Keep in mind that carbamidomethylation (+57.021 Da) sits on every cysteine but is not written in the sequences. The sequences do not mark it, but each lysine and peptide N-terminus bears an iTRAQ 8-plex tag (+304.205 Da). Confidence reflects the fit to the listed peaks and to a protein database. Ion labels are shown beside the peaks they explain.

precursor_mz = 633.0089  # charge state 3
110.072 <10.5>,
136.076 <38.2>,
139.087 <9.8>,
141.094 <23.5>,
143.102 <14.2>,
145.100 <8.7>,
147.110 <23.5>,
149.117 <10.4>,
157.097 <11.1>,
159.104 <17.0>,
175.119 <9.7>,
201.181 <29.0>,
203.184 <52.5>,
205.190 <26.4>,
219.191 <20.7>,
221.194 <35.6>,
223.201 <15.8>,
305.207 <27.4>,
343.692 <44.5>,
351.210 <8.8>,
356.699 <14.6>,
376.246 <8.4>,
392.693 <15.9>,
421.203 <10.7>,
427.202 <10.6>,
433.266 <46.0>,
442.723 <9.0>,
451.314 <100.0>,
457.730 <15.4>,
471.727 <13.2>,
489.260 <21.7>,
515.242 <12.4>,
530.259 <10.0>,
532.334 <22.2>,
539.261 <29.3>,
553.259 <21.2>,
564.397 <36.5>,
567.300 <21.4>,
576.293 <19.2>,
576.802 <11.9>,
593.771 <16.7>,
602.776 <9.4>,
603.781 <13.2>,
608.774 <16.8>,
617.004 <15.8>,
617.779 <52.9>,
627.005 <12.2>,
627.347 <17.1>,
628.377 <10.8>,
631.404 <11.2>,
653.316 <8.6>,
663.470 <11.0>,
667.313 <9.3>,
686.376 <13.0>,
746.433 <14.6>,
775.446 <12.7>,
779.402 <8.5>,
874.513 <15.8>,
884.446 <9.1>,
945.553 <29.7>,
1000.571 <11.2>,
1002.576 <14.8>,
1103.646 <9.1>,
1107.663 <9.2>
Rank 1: unidentified

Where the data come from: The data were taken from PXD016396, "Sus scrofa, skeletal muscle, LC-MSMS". The sample derives from Sus scrofa domesticus. Enzyme used for proteolysis: trypsin. Setup: Orbitrap Fusion, HCD.